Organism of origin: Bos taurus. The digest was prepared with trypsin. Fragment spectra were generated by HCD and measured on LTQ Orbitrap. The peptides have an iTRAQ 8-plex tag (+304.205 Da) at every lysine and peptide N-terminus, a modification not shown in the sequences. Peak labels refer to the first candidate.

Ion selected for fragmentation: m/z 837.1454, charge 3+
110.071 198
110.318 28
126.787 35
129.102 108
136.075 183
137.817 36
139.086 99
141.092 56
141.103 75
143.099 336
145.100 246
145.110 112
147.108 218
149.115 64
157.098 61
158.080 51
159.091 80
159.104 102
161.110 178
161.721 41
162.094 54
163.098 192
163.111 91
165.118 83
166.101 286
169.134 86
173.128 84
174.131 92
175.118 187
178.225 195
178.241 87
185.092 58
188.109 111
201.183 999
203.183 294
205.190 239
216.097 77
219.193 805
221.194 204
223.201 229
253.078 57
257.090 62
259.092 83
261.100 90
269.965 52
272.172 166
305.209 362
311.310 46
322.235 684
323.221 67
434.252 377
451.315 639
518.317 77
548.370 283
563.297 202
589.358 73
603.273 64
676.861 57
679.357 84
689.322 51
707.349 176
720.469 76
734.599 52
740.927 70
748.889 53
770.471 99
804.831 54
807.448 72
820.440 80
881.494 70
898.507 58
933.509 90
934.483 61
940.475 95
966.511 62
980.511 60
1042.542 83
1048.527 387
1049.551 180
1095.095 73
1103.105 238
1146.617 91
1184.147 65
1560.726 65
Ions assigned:
mz,ion
451.32,y1
770.47,y4
434.25,b1
563.30,b2
707.35,b4
820.44,b5
933.51,b6
1048.53,b7
740.93,b8++
980.51,b12++
881.49,y5-NH3
679.36,a4
136.08,imm. Y
305.21,cleaved tag
Candidate: EEGSLLDKMQGYVK (very high)
Mods: only the fixed ones
Theoretical neutral mass: 2508.4026 Da
Mass error: +4.7 ppm
Share of listed intensity explained: 23%
Backbone bonds with an ion: 10 of 13
Organism: Bos taurus
Observed mass: 2508.414 Da
Stretches of unproven order: G3-S4, M9-Q10, G11-Y12